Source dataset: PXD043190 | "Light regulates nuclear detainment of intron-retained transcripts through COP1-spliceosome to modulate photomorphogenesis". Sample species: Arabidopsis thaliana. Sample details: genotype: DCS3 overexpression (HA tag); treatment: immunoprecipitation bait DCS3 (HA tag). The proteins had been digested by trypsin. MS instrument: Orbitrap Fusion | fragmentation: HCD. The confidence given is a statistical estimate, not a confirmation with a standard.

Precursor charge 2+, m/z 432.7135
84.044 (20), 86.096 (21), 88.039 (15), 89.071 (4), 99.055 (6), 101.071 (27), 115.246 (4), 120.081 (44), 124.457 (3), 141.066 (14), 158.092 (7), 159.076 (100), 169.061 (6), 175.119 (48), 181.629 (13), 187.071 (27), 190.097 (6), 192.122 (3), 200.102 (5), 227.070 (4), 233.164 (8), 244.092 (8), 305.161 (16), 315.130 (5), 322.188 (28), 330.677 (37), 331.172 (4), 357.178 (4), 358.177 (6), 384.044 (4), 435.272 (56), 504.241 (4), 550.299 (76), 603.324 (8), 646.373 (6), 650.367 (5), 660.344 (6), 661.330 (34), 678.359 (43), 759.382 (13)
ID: DAQDLFR
Reliability: 0.99
PTMs: none | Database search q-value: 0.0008 | Neutral mass: 863.412 Da | Order not shown by the fragments: D1-A2
Fragment annotation:
84.044 20 Q-17 immonium
86.096 21 L/I immonium
88.039 15 a_1
89.071 4 unknown
99.055 6 unknown
101.071 27 Q immonium
115.246 4 unknown
120.081 44 F immonium
124.457 3 unknown
141.066 14 unknown
158.092 7 y_1-17
159.076 100 a_2
169.061 6 b_2-18
175.119 48 y_1
181.629 13 unknown
187.071 27 b_2
190.097 6 unknown
192.122 3 unknown
200.102 5 AQ internal
227.070 4 unknown
233.164 8 unknown
244.092 8 QD internal
305.161 16 y_2-17
315.130 5 b_3
322.188 28 y_2
330.677 37 y_5-18^2+
331.172 4 y_5-17^2+
357.178 4 QDL internal
358.177 6 unknown
384.044 4 unknown
435.272 56 y_3
504.241 4 unknown
550.299 76 y_4
603.324 8 unknown
646.373 6 unknown
650.367 5 unknown
660.344 6 y_5-18
661.330 34 y_5-17
678.359 43 y_5
759.382 13 unknown